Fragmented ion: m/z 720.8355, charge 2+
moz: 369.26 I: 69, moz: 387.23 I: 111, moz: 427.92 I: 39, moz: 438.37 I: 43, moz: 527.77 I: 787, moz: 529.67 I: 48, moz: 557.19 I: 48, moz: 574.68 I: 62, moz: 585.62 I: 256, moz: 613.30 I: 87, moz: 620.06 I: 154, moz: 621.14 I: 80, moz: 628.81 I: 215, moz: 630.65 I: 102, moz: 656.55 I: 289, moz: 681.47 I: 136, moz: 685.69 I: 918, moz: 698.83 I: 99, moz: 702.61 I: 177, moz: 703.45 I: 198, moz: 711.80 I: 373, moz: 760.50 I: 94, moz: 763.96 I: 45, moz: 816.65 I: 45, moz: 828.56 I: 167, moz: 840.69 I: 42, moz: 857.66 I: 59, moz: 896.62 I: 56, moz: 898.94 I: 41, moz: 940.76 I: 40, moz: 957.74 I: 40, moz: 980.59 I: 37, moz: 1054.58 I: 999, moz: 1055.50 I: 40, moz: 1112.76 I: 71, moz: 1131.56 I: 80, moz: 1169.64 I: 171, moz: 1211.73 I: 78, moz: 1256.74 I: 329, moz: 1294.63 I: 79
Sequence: ALSDPEFNEQYK (almost certain)
Modified residues: none; Matched intensity: 76%; Backbone bonds with an ion: 9 of 11; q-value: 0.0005; Source protein: Thymidylate synthase (thyA, A6QGX8); Position in protein: 111-122; Neutral mass: 1439.656 Da; Residues the ladder does not order: P5-E6, N8-E9
Ions assigned: 369.26 -> b(4)-H2O, 387.23 -> b(4), 438.37 -> y(3), 527.77 -> y(8)++, 585.62 -> y(9)++, 613.30 -> b(6), 620.06 -> y(10)-H2O++, 628.81 -> y(10)++, 681.47 -> y(5), 685.69 -> y(11)++, 711.80 -> precursor-H2O++, 760.50 -> b(7), 828.56 -> y(6), 857.66 -> b(8)-NH3, 1054.58 -> y(8), 1055.50 -> y(8) isotope, 1131.56 -> b(10), 1169.64 -> y(9), 1256.74 -> y(10), 1294.63 -> b(11)

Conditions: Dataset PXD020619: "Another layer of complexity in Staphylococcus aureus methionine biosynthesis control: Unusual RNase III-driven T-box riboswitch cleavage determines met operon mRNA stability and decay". The sample was obtained from Staphylococcus aureus subsp. aureus str. Newman. Conditions of this sample: strain: Newman; material: cells; medium: chemically defined medium without methionine; treatment: methionine addition after methionine deprivation; dose: 10 mM methionine. Cleaved with trypsin. Fragment m/z values are accurate only to about 0.5.